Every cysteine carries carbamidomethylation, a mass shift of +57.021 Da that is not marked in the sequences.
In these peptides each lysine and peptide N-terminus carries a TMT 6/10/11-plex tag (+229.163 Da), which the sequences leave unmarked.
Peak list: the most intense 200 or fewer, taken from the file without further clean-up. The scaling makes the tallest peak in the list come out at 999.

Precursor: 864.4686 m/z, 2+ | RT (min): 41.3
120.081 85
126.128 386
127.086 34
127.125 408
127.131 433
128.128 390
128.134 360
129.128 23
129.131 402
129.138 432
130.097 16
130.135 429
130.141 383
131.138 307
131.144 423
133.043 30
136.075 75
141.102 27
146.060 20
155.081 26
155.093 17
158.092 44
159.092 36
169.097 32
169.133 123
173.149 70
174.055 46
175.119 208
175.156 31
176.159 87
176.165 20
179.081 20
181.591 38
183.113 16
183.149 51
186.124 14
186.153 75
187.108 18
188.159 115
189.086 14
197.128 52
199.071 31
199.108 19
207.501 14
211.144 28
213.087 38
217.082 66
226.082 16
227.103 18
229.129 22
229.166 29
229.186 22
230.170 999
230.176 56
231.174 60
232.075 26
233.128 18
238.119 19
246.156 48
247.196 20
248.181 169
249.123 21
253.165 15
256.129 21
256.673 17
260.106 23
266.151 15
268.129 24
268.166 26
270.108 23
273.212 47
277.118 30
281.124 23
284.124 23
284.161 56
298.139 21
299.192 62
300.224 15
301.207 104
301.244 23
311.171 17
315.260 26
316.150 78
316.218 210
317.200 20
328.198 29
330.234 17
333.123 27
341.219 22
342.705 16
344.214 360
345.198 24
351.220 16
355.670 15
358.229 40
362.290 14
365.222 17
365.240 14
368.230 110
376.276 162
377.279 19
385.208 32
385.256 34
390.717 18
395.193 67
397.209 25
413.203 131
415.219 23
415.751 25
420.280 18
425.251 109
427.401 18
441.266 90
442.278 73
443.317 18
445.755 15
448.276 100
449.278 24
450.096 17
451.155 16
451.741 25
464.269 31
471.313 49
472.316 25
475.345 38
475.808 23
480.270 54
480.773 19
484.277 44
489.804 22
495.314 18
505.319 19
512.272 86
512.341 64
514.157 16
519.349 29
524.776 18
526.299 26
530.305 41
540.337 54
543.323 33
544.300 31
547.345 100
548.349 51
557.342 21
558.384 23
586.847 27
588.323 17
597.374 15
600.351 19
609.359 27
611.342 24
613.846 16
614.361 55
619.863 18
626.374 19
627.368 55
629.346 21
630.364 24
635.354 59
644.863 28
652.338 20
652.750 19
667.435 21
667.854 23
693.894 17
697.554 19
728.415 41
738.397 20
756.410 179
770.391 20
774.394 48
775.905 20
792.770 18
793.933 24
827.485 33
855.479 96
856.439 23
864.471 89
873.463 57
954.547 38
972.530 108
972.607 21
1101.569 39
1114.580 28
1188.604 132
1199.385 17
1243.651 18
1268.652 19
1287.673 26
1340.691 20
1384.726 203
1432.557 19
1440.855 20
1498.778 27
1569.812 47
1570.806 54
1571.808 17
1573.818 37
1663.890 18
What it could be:
1. NPVSEVVCATGPLR (99%)
Modifications: only the fixed ones; Protein match: Sodium-dependent phosphate transporter 1 (Slc20a1, Q9JJP0); Residues the ladder does not order: P12-L13
Interpreted peaks: 230.17 intact tag; 127.13 reporter; 129.14 reporter; 130.14 reporter; 131.14 reporter; 127.13 reporter; 129.13 reporter; 128.13 reporter; 126.13 reporter; 130.14 reporter; 128.13 reporter; 344.21 b1; 131.14 reporter; 316.22 a1; 175.12 y1; 1384.73 y13; 756.41 b5; 1188.60 y11; 413.20 internal PVSE; 368.23 y3-NH3; 425.25 y4-NH3; 972.53 y9; 855.48 b6; 441.27 b2; 864.47 parent^2; 512.27 internal PVSEV; 316.15 internal VSE; 442.28 y4; 512.34 a3; 231.17 intact tag 13C; 873.46 y8; 284.16 internal PVS; 614.36 y6; 627.37 b4; 540.34 b3; 774.39 y7; 158.09 y1-NH3; 728.42 a5; 1101.57 y10; 954.55 b7; 385.26 y3; 827.49 a6; 543.32 y5; 133.04 imm. C(cam); 1114.58 b8; 609.36 b4-H2O; 333.12 internal CAT; 268.17 internal GPL; 1287.67 y12; 526.30 y5-NH3; 611.34 internal PVSEVV; 129.13 reporter; 856.44 y8-NH3; 415.22 internal VSEV; 256.13 internal TGP; 298.14 internal VSE-H2O; 738.40 b5-H2O; 238.12 internal TGP-H2O; 1268.65 b10-H2O; 266.15 internal PVS-H2O

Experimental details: Species: Rattus norvegicus. Conditions of this sample: material: whole brain. Peptides were generated by digestion with trypsin. Recorded with HCD fragmentation (instrument: Orbitrap Fusion).